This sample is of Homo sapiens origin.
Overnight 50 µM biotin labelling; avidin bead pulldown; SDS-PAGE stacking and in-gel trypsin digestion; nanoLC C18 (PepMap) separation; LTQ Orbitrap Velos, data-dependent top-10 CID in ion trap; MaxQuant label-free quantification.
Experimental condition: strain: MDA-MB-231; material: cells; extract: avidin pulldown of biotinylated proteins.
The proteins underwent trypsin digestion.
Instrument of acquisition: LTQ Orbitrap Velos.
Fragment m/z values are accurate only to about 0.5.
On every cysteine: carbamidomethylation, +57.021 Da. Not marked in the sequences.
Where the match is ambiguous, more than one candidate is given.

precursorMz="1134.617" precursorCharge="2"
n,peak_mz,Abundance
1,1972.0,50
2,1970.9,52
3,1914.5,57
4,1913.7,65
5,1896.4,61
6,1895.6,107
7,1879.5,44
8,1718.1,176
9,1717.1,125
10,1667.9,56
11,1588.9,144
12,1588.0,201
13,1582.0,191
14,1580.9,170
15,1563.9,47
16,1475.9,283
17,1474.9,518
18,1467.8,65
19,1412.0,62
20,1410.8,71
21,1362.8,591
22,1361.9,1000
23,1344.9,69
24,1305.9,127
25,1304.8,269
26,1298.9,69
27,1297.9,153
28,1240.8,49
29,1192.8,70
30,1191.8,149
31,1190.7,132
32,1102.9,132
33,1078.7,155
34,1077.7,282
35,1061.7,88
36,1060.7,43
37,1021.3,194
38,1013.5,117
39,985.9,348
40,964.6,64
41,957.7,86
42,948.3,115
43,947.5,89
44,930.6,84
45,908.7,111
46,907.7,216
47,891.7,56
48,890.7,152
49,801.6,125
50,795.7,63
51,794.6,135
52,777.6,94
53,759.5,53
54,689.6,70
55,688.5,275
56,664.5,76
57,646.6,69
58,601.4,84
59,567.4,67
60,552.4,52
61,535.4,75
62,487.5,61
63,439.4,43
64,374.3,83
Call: NLAGPVEIIGNIM(+15.99)EISNLLNK, probability 0.99
Modifications: oxidation on M13 | Share of listed intensity explained: 80% | Bonds covered: 15 of 20 | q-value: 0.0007 | Order not shown by the fragments: N1-L2, G4-V6, L19-K21
Peaks accounted for:
mz,ion
374.3,y_3
487.5,y_4
535.4,b_6-NH3
552.4,b_6
601.4,y_5
664.5,b_7-NH3
688.5,y_6
689.6,y_6 isotope
777.6,b_8-NH3
794.6,b_8
795.7,b_8 isotope
801.6,y_7
890.7,b_9-NH3
891.7,b_9-NH3 isotope
907.7,b_9
930.6,y_8
948.3,y_17-H2O++
964.6,b_10
985.9,y_18++
1021.3,y_19++
1061.7,b_11-NH3
1077.7,y_9
1078.7,b_11
1190.7,y_10
1191.8,b_12
1192.8,b_12 isotope
1304.8,y_11
1305.9,y_11 isotope
1344.9,y_12-NH3
1361.9,y_12
1362.8,y_12 isotope
1467.8,b_14
1474.9,y_13
1475.9,y_13 isotope
1563.9,b_15-NH3
1580.9,b_15
1582.0,b_15 isotope
1588.0,y_14
1588.9,y_14 isotope
1667.9,b_16
1717.1,y_15